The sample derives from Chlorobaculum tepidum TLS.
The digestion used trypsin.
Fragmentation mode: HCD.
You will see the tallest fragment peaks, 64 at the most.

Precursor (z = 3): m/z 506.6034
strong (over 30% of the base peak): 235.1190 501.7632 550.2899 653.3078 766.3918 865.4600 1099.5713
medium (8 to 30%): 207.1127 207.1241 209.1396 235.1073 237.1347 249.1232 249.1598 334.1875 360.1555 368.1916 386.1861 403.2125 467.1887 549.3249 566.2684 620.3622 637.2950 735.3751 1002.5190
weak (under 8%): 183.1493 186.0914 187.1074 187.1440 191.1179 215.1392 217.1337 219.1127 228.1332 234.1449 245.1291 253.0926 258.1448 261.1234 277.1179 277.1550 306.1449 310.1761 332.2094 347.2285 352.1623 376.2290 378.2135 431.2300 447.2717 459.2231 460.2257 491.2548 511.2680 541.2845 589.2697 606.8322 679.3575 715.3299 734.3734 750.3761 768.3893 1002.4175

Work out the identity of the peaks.
403.2125 [y_3 +PMR] | 653.3078 [y_5 +SY] | 766.3918 [y_6 +L] | 865.4600 [y_7 +V] | 1002.5190 [y_8 +H] | 501.7632 [y_8^2+] | 1099.5713 [y_9 +P] | 550.2899 [y_9^2+] | 306.1449 [b_3 +AAY] | 386.1861 [y_3-NH3] | 541.2845 [y_9-H2O^2+] | 679.3575 [y_11-H2O^2+] | 207.1127 [internal AY-CO] | 207.1241 [internal PH-CO] | 209.1396 [internal HV-CO] | 235.1073 [internal AY] | 235.1190 [internal PH] | 237.1347 [internal HV] | 249.1598 [internal YL-CO] | 261.1234 [internal YP] | 277.1550 [internal YL] | 334.1875 [internal PHV] | 447.2717 [internal LPHV] | 511.2680 [internal YLPH]

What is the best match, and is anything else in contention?
AAYLPHVLSYPMR
Confidence in the match: 99%

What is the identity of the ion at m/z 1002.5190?
The peak at m/z 1002.5190 is the ion y_8, which here means the last 8 residues (HVLSYPMR), charge 1+.

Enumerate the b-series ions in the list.
b3.